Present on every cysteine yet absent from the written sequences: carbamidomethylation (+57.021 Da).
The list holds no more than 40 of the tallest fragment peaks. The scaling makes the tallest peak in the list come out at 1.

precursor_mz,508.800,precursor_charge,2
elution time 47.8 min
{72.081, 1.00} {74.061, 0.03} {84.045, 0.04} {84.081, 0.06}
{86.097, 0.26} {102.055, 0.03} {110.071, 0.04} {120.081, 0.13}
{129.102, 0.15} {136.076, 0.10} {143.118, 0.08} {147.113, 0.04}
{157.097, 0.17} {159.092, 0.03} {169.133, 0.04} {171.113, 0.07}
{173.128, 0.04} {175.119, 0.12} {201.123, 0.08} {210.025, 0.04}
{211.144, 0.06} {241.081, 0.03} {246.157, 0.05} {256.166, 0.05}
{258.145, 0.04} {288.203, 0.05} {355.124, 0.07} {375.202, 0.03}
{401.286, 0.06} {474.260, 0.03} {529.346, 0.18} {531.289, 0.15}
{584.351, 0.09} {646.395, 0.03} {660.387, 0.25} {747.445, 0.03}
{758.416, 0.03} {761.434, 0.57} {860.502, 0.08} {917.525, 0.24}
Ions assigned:
175.119: y(1)
288.203: y(2)
401.286: y(3)
529.346: y(4)
660.387: y(5)
761.434: y(6)
860.502: y(7)
917.525: y(8)
157.097: b(2)
256.166: b(3)
129.102: a(2)
173.128: internal VT-28
201.123: internal VT
258.145: internal GVT
72.081: imm V
74.061: imm T
84.045: imm Q-17
86.097: imm L/I
Plausible peptides:
1. VGVTMQLIR [0.99]
Theoretical neutral mass: 1015.5848 Da
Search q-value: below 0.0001
Protein's organism: Sordaria macrospora
Observed mass: 1015.585 Da
Stretches of unproven order: none

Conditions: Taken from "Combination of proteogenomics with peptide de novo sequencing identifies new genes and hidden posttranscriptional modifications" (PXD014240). This sample is of Sordaria macrospora origin. Sample details: strain: R19027 (wild type); genotype: wild type; genome: PRJNA391581; material: mycelium; time: 7 days; medium: BMM liquid medium; method: trypsin digestion, pH 8. enzyme=trypsin.